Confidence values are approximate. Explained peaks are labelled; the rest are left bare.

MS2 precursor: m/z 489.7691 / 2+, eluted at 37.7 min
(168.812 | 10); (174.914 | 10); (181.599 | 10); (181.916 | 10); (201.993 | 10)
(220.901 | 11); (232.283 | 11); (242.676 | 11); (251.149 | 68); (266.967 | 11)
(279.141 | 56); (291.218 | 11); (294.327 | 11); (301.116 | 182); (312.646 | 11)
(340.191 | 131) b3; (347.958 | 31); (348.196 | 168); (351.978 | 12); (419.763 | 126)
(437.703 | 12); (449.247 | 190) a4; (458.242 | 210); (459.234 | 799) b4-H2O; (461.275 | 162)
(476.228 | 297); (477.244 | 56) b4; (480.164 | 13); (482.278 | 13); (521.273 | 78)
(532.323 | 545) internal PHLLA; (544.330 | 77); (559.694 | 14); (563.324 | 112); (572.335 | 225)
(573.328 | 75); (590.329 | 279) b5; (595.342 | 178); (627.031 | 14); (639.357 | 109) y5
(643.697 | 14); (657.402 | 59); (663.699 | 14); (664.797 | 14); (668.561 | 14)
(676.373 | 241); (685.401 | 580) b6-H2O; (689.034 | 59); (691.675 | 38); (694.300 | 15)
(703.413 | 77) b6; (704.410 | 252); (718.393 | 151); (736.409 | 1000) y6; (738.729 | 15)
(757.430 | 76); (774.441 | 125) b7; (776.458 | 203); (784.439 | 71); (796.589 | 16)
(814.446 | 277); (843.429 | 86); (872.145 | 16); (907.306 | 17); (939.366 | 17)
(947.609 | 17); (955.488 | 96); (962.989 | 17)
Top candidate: ELPHLLAW
Probability correct: 99%
Modified residues: none
Monoisotopic mass: 977.5335 Da
Mass error: -10.0 ppm
Share of listed intensity explained: 49%
Backbone bonds with an ion: 6 of 7
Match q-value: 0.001
From protein: ABM domain-containing protein (PDIGIT_LOCUS2292, A0A9W4U3I8)
Location: 75-82
Order taken from the database: E1-L2

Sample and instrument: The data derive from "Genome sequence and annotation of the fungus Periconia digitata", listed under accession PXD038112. The origin of the sample is Periconia digitata. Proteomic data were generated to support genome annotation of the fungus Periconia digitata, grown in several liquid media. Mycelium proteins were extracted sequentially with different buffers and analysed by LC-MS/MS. Sample details: strain: Y3 (CNCM I-4278); material: mycelium. Proteolysis: trypsin. These spectra were measured on timsTOF Pro.